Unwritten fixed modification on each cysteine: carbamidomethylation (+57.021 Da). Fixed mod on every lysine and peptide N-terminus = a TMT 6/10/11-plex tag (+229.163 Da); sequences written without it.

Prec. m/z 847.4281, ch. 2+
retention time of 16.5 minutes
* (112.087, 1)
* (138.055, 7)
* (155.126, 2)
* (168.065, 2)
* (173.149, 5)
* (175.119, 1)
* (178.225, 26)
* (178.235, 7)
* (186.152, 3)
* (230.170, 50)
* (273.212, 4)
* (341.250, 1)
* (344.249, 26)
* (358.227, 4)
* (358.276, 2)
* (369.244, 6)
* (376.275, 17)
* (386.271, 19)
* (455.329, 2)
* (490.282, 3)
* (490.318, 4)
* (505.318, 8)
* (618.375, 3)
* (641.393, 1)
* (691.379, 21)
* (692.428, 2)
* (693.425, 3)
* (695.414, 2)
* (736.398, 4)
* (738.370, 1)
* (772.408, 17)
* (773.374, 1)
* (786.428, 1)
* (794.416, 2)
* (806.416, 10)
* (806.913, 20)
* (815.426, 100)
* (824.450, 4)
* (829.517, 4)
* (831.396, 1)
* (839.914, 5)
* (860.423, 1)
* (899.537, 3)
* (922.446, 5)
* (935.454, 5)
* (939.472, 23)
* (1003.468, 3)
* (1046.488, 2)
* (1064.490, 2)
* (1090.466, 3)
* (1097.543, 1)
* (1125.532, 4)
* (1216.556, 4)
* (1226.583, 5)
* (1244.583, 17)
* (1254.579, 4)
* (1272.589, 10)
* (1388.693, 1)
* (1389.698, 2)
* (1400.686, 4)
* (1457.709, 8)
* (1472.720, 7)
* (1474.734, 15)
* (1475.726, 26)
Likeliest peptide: RPM[Oxidation]EEDGEEK (0.99)
PTMs: oxidation on M3
Chemical formula: C64[13C]8H118N16[15N]2O26S
Calculated mass: 1692.8394 Da
Mass error: +1.3 ppm
Matched intensity: 52%
Cleavages seen: 7 of 9
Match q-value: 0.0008
Protein match: Interleukin enhancer-binding factor 3 (Ilf3, Q9JIL3)
Position in protein: 372-381
Taxon: Rattus norvegicus
Labelled peaks: {"y1+": 376.275, "y2+": 505.318, "y4+": 691.379, "y5+": 806.416, "y6+": 935.454, "y7+": 1064.490, "b1+": 386.271, "b6+": 1003.468, "y7-H2O+": 1046.488, "y9-CH4SO+": 1244.583, "b5-CH4SO+": 824.450, "b6-CH4SO+": 939.472, "b8-CH4SO+": 1125.532, "b9-CH4SO+": 1254.579, "a1+": 358.276, "a2+": 455.329, "p-CH4SO++": 815.426, "imm R-NH3": 112.087, "intact tag": 230.170}

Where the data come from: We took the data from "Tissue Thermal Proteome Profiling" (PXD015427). The origin of the sample is Rattus norvegicus. enzyme=trypsin. Instrument used: Q Exactive. Fragmentation used: HCD.